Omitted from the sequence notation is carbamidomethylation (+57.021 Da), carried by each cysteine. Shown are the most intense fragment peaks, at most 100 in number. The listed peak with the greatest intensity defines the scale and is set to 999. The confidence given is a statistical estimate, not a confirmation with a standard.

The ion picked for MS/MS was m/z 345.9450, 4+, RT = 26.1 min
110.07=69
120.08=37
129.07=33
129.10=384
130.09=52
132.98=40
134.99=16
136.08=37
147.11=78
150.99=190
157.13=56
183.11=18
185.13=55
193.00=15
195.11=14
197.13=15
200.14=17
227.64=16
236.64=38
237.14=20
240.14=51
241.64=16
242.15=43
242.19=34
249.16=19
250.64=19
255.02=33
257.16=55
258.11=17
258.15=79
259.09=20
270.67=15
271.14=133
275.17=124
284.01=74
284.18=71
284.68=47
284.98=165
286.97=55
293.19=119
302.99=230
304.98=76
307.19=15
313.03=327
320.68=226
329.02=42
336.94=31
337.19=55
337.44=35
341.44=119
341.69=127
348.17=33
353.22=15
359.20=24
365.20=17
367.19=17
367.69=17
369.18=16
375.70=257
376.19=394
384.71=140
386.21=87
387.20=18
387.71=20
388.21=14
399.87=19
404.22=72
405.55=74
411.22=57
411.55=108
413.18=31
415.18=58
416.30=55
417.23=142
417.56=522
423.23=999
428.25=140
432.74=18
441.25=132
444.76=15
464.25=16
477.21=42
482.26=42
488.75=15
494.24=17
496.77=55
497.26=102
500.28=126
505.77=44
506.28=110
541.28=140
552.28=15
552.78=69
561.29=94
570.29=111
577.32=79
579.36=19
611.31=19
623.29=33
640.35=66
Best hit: LKEELQVHEQK [high]
Modifications: none | Formula: C60H101N17O20 | Bonds covered: 10 of 10 | From protein: Nesprin-2 (SYNE2, Q8WXH0) | Location: 1682-1692 | Organism: Homo sapiens | Residues whose order the peaks leave open: none
Matched peaks: 110.07 [imm(H)] | 129.10 [y1-H2O] | 130.09 [y1-NH3] | 147.11 [y1] | 237.14 [internal VH] | 241.64 [b4-H2O^2] | 242.15 [internal LQ] | 242.19 [b2] | 250.64 [b4^2] | 257.16 [y2-H2O] | 258.11 [internal EQ] | 258.15 [y2-NH3] | 259.09 [internal EE] | 271.14 [y4^2] | 275.17 [y2] | 307.19 [b5^2] | 320.68 [y5^2] | 341.44 [parent-H2O^4] | 341.69 [parent-NH3^4] | 353.22 [b3-H2O] | 365.20 [internal QVH] | 375.70 [y6-H2O^2] | 376.19 [y6-NH3^2] | 384.71 [y6^2] | 386.21 [y3-H2O] | 404.22 [y3] | 423.23 [y10^3] | 432.74 [y7-NH3^2] | 441.25 [y7^2] | 482.26 [b4-H2O] | 494.24 [internal QVHE] | 496.77 [y8-H2O^2] | 497.26 [y8-NH3^2] | 500.28 [b4] | 505.77 [y8^2] | 541.28 [y4] | 561.29 [y9-H2O^2] | 570.29 [y9^2] | 640.35 [y5]

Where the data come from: The analysed material came from Homo sapiens. Cleavage enzyme: trypsin. The fragments were produced by HCD.